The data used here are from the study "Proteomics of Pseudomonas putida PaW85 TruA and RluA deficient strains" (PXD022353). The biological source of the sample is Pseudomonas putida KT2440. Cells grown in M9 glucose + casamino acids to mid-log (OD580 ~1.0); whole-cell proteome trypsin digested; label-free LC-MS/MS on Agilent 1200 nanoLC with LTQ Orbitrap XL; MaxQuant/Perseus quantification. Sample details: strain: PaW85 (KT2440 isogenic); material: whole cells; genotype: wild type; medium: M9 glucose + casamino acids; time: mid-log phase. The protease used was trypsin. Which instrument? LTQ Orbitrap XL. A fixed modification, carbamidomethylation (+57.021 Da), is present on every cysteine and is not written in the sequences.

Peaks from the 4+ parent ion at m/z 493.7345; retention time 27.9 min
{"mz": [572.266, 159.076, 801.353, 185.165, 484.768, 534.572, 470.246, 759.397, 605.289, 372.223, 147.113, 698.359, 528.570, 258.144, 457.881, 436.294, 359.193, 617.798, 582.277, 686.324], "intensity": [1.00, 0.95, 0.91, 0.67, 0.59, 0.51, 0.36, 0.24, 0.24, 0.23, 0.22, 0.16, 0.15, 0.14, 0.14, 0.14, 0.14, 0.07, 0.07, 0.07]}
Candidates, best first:
#1 SAVIDDHAHGHDHAHGPAK [0.99]
PTMs: none
Intensity explained: 67%
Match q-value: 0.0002
Species: Pseudomonas putida
Order taken from the database: S1-A2, H9-D12, H13-H15, G16-A18
Assigned peaks: y1 at 147.113 | y4 at 372.223 | y7 2+ at 359.193 | y11 2+ at 582.277 | y12 2+ at 617.798 | y13 2+ at 686.324 | y13 3+ at 457.881 | y15 2+ at 801.353 | y15 3+ at 534.572 | y16 3+ at 572.266 | y17 3+ at 605.289 | b2 at 159.076 | b3 at 258.144